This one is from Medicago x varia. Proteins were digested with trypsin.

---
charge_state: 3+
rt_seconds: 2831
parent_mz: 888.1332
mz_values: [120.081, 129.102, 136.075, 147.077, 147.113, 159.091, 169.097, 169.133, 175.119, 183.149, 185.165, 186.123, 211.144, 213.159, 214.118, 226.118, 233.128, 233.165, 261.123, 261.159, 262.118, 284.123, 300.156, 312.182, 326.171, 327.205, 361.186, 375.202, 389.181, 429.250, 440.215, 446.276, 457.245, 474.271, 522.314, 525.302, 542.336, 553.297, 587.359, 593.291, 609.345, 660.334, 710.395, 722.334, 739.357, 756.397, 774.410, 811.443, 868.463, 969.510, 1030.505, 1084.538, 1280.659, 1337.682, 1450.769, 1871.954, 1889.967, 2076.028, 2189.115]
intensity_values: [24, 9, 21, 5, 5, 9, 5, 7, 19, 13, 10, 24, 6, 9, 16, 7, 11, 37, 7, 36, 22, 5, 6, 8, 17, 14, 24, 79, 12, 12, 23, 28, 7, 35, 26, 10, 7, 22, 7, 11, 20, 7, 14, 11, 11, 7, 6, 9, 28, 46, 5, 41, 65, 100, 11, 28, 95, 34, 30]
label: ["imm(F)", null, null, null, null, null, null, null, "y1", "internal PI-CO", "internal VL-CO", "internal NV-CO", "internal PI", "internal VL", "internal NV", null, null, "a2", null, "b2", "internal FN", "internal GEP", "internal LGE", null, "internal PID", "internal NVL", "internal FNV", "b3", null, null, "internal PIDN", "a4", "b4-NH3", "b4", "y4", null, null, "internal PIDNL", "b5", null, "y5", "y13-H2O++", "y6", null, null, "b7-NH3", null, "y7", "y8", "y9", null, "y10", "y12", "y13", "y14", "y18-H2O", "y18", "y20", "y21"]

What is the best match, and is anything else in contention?
#1 IFNVLGEPIDNLGPVDTGTTSPIHR 99%

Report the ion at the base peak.
The ion at m/z 1337.682 is y13, corresponding to the last 13 residues (GPVDTGTTSPIHR), charge 1+.

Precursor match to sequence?
The m/z calculates to 888.1327, so the error is +0.6 ppm.